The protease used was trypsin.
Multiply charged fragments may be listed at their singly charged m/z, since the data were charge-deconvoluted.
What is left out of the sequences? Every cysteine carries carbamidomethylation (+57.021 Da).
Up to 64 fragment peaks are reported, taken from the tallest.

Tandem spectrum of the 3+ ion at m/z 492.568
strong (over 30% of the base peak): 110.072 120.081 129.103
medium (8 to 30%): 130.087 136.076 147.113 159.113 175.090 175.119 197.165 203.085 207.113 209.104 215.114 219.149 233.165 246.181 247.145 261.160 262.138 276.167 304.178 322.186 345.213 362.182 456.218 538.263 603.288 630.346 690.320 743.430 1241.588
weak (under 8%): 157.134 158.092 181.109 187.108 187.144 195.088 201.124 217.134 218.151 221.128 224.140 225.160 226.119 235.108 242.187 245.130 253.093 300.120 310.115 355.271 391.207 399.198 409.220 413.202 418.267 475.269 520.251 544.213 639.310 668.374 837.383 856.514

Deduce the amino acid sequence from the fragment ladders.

A precursor at m/z 492.568 with charge 3+ means a neutral mass of 1474.682 Da.

y-ion ladder, read starting at the C-terminus, from H2O plus a proton (19.018):
y1 147.113: +128.095 = K
y2 262.138: +115.025 = D
y3 399.198: +137.060 = H
y4 456.218: +57.020 = G
y5 603.288: +147.070 = F
y6 690.320: +87.032 = S
y7 837.383: +147.063 = F
Remaining mass between the last y ion and MH+: 638.31 = a stretch of undetermined residues

b ladder as read from the N-terminus, with a proton (1.007) as the base:
b2 209.104: +208.097 = possibly A + H
b3 322.186: +113.082 = L/I
b4 409.220: +87.034 = S
b5 538.263: +129.043 = E
b6 639.310: +101.047 = T

Sequence with mass gaps: {208.097}LSETFSFGHDK. Any L could be I.

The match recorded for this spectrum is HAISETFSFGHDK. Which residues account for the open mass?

HA weighs 208.096, for the gap of 208.097.
The whole peptide comes to 1474.684 Da, against 1474.682 measured.

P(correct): 0.99
Identified fragments:
mz,ion
110.072,immonium H
120.081,immonium F
129.103,y1-H2O
130.087,y1-NH3
147.113,y1
181.109,a2
195.088,internal GH
201.124,internal IS
207.113,internal FS-CO
209.104,b2
235.108,internal FS
253.093,internal HD
262.138,y2
304.178,b3-H2O
310.115,internal GHD
322.186,b3
391.207,b4-H2O
399.198,y3
409.220,b4
456.218,y4
520.251,b5-H2O
538.263,b5
603.288,y5
639.310,b6
690.320,y6
837.383,y7